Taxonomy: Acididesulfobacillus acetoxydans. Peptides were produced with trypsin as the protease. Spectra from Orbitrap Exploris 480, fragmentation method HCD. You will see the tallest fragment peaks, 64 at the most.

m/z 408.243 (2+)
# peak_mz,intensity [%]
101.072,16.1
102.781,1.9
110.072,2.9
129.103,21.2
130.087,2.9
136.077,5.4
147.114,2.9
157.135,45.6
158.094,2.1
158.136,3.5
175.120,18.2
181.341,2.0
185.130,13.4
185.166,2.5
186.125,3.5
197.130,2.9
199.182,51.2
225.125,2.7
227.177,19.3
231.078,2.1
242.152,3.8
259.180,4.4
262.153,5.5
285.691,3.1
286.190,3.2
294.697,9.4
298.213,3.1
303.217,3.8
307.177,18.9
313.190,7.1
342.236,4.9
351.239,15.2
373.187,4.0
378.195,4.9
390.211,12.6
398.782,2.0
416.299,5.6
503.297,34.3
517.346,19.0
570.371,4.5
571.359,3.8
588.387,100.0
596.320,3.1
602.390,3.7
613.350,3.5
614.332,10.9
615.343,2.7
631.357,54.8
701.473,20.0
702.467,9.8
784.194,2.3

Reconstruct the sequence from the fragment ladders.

The neutral mass of the precursor (m/z 408.243, 2+) is 814.471 Da.

y series, C-terminal end first, starting from the mass of water plus a proton (19.018):
y1 175.120: +156.102 = R
y2 262.153: +87.033 = S
y3 390.211: +128.058 = Q
y4 503.297: +113.086 = L/I
y5 631.357: +128.060 = Q
What is left from the last y ion to MH+: 184.12 = a gap, perhaps A + L/I

Start at 1.007 (a proton) and follow the b series from the N-terminus:
b2 185.130: +184.123 = a gap, perhaps A + L/I
b3 313.190: +128.060 = Q

From these steps alone: <gap 184.123>QLQSR. L is written for L/I.

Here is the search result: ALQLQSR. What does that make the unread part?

Gap 184.123 -> AL (184.121)
Calculated mass 814.466 Da; observed 814.471 Da.

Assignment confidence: 99%
Peak assignments: 175.120 is y1+, 262.153 is y2+, 390.211 is y3+, 503.297 is y4+, 631.357 is y5+, 185.130 is b2+, 313.190 is b3+, 158.094 is y1-NH3+, 373.187 is y3-NH3+, 613.350 is y5-H2O+, 614.332 is y5-NH3+, 307.177 is y5-H2O++, 157.135 is a2+, 101.072 is imm Q, 158.136 is a2+ M+1